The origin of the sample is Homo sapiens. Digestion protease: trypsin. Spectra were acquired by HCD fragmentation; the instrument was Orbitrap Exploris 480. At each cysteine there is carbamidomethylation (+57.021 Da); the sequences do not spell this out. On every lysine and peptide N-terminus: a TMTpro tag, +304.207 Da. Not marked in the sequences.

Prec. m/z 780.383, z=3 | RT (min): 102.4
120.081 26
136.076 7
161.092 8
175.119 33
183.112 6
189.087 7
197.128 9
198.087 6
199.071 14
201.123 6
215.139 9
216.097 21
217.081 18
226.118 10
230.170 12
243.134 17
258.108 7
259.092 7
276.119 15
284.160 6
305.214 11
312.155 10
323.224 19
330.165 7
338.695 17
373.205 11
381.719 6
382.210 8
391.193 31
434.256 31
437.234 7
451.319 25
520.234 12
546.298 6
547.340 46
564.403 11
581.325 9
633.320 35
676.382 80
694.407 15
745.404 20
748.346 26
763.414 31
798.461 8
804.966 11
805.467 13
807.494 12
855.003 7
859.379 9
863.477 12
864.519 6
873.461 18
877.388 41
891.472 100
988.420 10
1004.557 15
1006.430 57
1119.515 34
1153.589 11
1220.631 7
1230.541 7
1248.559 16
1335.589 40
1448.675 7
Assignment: ELESQISELQ[Deamidated]EDLESER [99%]
PTMs: deamidation on Q10; Formula: C91[13C]7H160N22[15N]2O41; Theoretical neutral mass: 2338.1348 Da; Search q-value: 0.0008; From protein: Myosin-9 (MYH9, P35579); Location: 1108-1124; Protein's organism: Homo sapiens
Peak identities:
175.119  y1
183.112  int. IS-18
189.087  int. ES-28
198.087  int. SQ-18
199.071  int. ES-18
201.123  int. IS
215.139  int. LE-28
216.097  int. SQ
217.081  int. ES
243.134  int. LE
259.092  int. Q[Deamidated]E
305.214  cleaved tag
312.155  int. LES-18
330.165  int. LES
391.193  y3
434.256  b1
520.234  y4
547.340  b2
633.320  y5
676.382  b3
745.404  b4-18
748.346  y6
763.414  b4
859.379  y7-18
863.477  a5
873.461  b5-18
877.388  y7
891.472  b5
988.420  y8-18
1004.557  b6
1006.430  y8
1119.515  y9
1220.631  b8
1230.541  y10-18
1248.559  y10
1335.589  y11
1448.675  y12